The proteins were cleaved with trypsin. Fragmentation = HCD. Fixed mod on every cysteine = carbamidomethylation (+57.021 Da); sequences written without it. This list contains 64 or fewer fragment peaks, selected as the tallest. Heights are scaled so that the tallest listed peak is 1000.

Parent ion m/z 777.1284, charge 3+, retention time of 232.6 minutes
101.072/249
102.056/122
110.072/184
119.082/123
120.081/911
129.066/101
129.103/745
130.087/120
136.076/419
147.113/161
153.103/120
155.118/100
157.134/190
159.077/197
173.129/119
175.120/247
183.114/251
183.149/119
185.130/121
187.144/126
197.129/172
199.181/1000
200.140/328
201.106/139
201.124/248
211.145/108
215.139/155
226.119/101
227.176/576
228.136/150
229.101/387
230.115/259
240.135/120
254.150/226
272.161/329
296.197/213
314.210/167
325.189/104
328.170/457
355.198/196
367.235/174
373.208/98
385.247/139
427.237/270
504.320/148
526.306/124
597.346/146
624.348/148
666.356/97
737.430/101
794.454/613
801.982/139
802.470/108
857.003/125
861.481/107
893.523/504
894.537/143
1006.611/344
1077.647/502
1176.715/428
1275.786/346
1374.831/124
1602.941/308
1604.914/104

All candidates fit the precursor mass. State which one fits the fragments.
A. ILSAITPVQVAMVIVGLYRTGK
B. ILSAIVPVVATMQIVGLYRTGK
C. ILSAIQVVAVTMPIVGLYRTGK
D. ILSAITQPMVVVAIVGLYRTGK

D
b and y ions with a match: 9 for A, 9 for B, 10 for C and 14 for D.

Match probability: 99%
Assigned peaks: 147.113 (y1 +K), 624.348 (y5), 737.430 (y6 +L), 794.454 (y7 +G), 893.523 (y8 +V), 1006.611 (y9 +I), 1077.647 (y10 +A), 1176.715 (y11 +V), 1275.786 (y12 +V), 1602.941 (y15 +PMV), 801.982 (y15++), 227.176 (b2 +IL), 314.210 (b3 +S), 385.247 (b4 +A), 129.103 (y1-H2O), 130.087 (y1-NH3), 857.003 (y16-H2O++), 296.197 (b3-H2O), 367.235 (b4-H2O), 199.181 (a2), 157.134 (AI-CO internal), 159.077 (SA internal), 173.129 (LS-CO internal), 183.114 (LS-H2O internal), 185.130 (AI internal), 187.144 (IT-CO internal), 197.129 (IT-H2O internal), 201.106 (PM-CO internal), 201.124 (LS internal), 215.139 (IT internal), 226.119 (QP internal), 229.101 (PM internal), 230.115 (TQ internal), 254.150 (LSA-H2O internal), 272.161 (LSA internal), 328.170 (PMV internal), 373.208 (SAIT internal), 427.237 (PMVV internal), 526.306 (PMVVV internal), 597.346 (PMVVVA internal), 101.072 (Q immonium), 136.076 (Y immonium)